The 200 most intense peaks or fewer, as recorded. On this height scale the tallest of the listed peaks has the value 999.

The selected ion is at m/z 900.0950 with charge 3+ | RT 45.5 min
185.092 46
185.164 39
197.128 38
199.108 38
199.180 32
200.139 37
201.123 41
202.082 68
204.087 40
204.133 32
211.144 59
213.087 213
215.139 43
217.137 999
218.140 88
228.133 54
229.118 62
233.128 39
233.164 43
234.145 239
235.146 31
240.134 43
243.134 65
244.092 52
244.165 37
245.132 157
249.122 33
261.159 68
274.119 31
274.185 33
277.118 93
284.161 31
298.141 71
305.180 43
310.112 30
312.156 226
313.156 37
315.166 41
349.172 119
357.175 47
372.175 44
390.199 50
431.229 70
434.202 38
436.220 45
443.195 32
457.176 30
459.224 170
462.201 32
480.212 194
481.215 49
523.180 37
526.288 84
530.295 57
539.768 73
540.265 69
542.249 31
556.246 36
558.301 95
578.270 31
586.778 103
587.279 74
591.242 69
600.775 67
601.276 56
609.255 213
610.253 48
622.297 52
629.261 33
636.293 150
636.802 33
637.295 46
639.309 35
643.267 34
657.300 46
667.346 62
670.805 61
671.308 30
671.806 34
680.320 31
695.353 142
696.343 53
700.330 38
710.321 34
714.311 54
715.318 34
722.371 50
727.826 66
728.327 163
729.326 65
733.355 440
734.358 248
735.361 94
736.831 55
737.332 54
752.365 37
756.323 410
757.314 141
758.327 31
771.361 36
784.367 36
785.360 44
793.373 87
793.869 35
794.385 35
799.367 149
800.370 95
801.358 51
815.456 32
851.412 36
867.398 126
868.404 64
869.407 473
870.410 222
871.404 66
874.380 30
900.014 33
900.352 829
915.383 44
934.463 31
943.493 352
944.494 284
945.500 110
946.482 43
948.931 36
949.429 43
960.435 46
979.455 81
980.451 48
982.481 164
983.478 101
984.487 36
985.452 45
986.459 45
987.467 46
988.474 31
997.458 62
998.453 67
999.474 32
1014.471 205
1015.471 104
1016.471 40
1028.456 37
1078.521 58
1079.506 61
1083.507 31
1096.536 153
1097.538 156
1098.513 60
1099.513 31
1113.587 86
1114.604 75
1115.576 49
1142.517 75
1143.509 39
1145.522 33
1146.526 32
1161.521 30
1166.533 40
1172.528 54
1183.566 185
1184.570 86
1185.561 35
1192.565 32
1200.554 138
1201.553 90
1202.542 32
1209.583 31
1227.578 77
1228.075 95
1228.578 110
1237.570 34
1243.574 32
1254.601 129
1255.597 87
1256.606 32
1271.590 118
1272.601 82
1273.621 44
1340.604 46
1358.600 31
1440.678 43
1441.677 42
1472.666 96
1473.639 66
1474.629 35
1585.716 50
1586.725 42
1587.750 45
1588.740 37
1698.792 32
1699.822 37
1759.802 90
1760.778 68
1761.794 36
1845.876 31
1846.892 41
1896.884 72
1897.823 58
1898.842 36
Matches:
1. MIPDVFVHGDFWASNILFEMDSK: 99%
Mods: none
Calculated monoisotopic mass: 2697.2607 Da
Matched intensity: 37%
Residues whose order the peaks leave open: M1-I2, P3-V7, G9-D10, S22-K23
Ions assigned:
a2: 217.137
y7: 869.407
y6: 756.323
y2: 234.145
internal PDV: 312.156
y7 isotope: 870.410
y5: 609.255
y4: 480.212
y10: 1183.566
internal PDVF: 459.224
y8: 982.481
b2: 245.132
y9 isotope: 1097.538
y9: 1096.536
internal PDVFVH: 695.353
y11: 1254.601
y3: 349.172
y21²⁺ 2nd isotope: 1228.578
y8 isotope: 983.478
y21²⁺ isotope: 1228.075
y15: 1759.802
a2 isotope: 218.140
y11 isotope: 1255.597
y10 isotope: 1184.570
y21²⁺: 1227.578
y9-H2O²⁺: 539.768
y9-H2O²⁺ isotope: 540.265
y5-H2O: 591.242
y9-NH3: 1079.506
y9-H2O: 1078.521
internal LFE: 390.199
y4 isotope: 481.215
y5 isotope: 610.253
y13: 1587.750
y16²⁺ isotope: 949.429
y12: 1440.678
y12 isotope: 1441.677
internal SNI: 315.166
y10-NH3: 1166.533
internal PDV isotope: 313.156
y13 isotope: 1588.740
y8 2nd isotope: 984.487
y16²⁺: 948.931
y11-NH3: 1237.570
y4-H2O: 462.201
y11 2nd isotope: 1256.606
y2 isotope: 235.146
internal HGD: 310.112

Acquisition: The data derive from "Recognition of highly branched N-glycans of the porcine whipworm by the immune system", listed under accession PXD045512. Organism(s): Trichuris suis. The protease used was trypsin. Spectra were acquired on Q Exactive.